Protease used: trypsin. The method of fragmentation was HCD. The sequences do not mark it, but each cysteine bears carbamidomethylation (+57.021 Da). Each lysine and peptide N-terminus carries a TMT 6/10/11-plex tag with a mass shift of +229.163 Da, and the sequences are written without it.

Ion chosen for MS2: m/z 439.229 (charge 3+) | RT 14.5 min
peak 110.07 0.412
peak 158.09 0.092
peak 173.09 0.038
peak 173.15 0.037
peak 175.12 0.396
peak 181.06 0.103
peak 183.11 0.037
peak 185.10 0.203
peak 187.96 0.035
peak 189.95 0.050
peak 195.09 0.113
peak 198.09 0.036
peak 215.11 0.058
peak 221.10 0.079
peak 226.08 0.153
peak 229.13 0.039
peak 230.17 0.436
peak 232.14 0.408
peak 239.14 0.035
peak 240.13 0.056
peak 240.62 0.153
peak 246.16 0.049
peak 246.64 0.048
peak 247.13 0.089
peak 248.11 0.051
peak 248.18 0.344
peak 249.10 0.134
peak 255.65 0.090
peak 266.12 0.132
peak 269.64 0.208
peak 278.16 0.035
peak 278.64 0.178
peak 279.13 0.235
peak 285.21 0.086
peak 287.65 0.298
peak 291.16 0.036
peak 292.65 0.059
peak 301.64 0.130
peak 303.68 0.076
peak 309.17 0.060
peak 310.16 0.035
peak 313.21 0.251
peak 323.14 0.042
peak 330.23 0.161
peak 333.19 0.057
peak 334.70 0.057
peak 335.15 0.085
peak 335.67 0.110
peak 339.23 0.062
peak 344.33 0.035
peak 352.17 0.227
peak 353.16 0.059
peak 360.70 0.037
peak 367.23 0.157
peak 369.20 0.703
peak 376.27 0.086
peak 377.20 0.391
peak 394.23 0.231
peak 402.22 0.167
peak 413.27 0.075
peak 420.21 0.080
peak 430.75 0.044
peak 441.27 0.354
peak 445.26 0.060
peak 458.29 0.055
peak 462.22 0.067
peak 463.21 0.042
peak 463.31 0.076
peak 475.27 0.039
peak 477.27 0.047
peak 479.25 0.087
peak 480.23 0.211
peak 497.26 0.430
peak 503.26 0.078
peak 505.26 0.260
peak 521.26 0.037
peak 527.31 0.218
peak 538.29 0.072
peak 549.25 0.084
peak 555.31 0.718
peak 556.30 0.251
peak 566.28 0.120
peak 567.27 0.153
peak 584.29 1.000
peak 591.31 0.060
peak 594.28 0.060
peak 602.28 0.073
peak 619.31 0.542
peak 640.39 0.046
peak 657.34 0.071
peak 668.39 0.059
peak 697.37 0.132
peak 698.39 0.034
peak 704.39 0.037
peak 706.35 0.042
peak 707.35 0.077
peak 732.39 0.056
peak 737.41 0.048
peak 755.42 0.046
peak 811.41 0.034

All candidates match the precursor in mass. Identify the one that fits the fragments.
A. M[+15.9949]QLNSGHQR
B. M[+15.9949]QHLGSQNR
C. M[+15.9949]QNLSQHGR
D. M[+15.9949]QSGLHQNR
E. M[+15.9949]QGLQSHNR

C fits best. b and y ions with a match: 8 for A, 4 for B, 13 for C, 4 for D and 4 for E.

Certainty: almost certain, 99%
Ion assignments:
110.07: Imm-H
158.09: y1-NH3
175.12: y1
185.10: y3++
195.09: internal-HG
215.11: y2-NH3
230.17: tag ion
232.14: y2
240.62: y4-NH3++
266.12: internal-QH
292.65: y5++
323.14: internal-QHG
335.15: internal-SQH-H2O
352.17: y3-NH3
353.16: internal-SQH
369.20: y3
377.20: b1
441.27: b2-CH4SO
477.27: a2
479.25: y4-H2O
480.23: y4-NH3
497.26: y4
505.26: b2
555.31: b3-CH4SO
566.28: y5-H2O
567.27: y5-NH3
584.29: y5
591.31: a3
602.28: b3-NH3
619.31: b3
668.39: b4-CH4SO
697.37: y6
704.39: a4
732.39: b4
755.42: b5-CH4SO
811.41: y7